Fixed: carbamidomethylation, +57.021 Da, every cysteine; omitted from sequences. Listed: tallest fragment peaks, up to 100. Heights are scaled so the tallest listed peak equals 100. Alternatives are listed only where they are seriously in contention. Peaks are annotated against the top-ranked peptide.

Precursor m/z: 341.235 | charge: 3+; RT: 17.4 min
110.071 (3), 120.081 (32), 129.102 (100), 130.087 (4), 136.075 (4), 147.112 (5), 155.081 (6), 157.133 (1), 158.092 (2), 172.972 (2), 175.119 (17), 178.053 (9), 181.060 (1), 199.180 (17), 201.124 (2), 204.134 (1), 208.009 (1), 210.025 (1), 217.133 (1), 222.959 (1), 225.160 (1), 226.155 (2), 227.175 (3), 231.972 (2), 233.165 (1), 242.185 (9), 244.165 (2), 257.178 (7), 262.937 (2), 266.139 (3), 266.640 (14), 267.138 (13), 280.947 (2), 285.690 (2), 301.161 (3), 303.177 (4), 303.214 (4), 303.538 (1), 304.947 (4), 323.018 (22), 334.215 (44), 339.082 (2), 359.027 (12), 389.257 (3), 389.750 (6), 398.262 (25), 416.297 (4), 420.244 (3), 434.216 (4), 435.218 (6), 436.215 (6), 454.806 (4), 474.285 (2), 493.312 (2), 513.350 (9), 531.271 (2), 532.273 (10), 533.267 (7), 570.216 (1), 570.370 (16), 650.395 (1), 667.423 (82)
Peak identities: {"y1 +R": 175.119, "y2 +K": 303.214, "y3 +L": 416.297, "y4 +P": 513.350, "y4^2": 257.178, "y5 +G": 570.370, "y5^2": 285.690, "y6 +P": 667.423, "y6^2": 334.215, "y7^2 +K": 398.262, "y8^2 +L": 454.806, "y8^3": 303.538, "b2 +LL": 227.175, "y1-NH3": 158.092, "y6-NH3": 650.395, "y7-NH3^2": 389.750, "a2": 199.180, "internal PG": 155.081, "internal KP": 226.155, "internal LK": 242.185, "internal PGPLK": 493.312}
Proposed peptides:
1) LLKPGPLKR	99%
Calculated monoisotopic mass: 1020.6808 Da | Share of listed intensity explained: 47% | Protein: Secreted frizzled-related protein 5 (SFRP5, Q5T4F7) | Protein positions: 229-237

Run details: The sample originates from Homo sapiens. Conditions of this sample: material: ejaculated spermatozoa. The proteins underwent trypsin digestion. Acquired with HCD fragmentation.